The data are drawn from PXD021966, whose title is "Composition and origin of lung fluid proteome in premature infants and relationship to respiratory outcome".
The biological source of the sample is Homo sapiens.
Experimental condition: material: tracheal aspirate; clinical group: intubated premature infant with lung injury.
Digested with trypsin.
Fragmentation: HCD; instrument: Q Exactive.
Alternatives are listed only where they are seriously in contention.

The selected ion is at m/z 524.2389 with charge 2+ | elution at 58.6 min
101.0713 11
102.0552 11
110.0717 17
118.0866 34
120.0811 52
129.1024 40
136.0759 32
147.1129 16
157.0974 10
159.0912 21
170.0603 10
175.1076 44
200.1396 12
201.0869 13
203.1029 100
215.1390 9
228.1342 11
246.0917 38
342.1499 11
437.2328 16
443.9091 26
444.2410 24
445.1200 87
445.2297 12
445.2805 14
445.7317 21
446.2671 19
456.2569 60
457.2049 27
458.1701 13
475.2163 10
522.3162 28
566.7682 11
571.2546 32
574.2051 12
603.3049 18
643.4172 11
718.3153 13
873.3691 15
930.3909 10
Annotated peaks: 102.0552 Imm-E | 110.0717 Imm-H | 118.0866 y1 | 120.0811 Imm-F | 157.0974 y2-H2O | 159.0912 Imm-W | 175.1076 y2 | 437.2328 b3 | 574.2051 int(HC(+57.02)FE) | 873.3691 b6 | 930.3909 b7
Proposed sequence: WIHC(+57.02)FEGV (uncertain, 45%)
Precursor neutral mass: 1046.463 Da